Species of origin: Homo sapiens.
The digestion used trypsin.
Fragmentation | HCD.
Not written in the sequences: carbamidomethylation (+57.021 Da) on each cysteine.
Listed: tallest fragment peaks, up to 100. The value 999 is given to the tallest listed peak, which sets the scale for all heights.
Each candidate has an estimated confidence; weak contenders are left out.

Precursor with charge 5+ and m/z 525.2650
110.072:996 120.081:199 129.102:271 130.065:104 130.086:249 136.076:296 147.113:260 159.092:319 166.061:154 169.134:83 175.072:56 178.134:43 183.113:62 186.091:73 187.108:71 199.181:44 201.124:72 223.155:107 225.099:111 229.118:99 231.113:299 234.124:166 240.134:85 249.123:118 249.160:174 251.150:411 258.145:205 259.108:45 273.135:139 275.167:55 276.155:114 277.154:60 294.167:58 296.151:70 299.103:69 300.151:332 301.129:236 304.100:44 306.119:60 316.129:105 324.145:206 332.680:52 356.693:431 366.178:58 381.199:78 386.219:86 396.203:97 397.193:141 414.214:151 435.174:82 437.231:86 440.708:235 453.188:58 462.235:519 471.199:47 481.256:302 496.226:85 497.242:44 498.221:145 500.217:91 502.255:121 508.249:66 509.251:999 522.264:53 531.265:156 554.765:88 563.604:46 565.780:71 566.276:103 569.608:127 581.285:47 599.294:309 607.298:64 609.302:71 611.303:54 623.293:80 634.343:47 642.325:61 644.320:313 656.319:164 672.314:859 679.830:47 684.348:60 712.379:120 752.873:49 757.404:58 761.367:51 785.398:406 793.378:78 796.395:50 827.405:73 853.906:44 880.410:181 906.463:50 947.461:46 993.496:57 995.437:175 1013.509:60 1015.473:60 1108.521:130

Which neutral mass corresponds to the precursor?
In daltons, 2621.289, from (m/z − 1.00728) × 5.

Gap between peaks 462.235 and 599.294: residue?
That is a gap of 137.059, so it matches histidine (H) (residue mass 137.059).

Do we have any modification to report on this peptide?
No, none.

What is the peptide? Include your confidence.
EFIHYLLDSHRPVGMDIHWEK - 99%

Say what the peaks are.
147.113 [y1 +K], 276.155 [y2 +E], 462.235 [y3 +W], 599.294 [y4 +H], 300.151 [y4^2+], 712.379 [y5 +I], 356.693 [y5^2+], 827.405 [y6 +D], 1015.473 [y8 +GM], 684.348 [y11^2+ +RPV], 752.873 [y12^2+ +H], 502.255 [y12^3+], 796.395 [y13^2+ +S], 531.265 [y13^3+], 853.906 [y14^2+ +D], 569.608 [y14^3+], 607.298 [y15^3+ +L], 129.102 [y1-H2O], 130.086 [y1-NH3], 258.145 [y2-H2O], 581.285 [y4-H2O], 259.108 [b2-H2O], 509.251 [b4-H2O], 672.314 [b5-H2O], 785.398 [b6-H2O], 1013.509 [b8-H2O], 947.461 [b16-NH3^2+], 249.123 [a2], 201.124 [internal LD-CO], 223.155 [internal IH-CO], 225.099 [internal SH], 229.118 [internal LD], 249.160 [internal YL-CO], 251.150 [internal IH], 273.135 [internal HY-CO], 277.154 [internal YL], 294.167 [internal HR], 296.151 [internal HW-CO], 301.129 [internal HY], 316.129 [internal WE], 324.145 [internal HW], 366.178 [internal DIH], 381.199 [internal SHR], 414.214 [internal IHY], 437.231 [internal IHW], 453.188 [internal HWE], 496.226 [internal DSHR], 500.217 [internal PVGMD], 566.276 [internal IHWE], 110.072 [immonium H], 120.081 [immonium F], 136.076 [immonium Y], 159.092 [immonium W]

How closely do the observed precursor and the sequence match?
Expected m/z 525.2643; deviation +1.4 ppm.

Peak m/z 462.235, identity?
The identity of the m/z 462.235 peak is y3: the last 3 residues (WEK), charge 1+.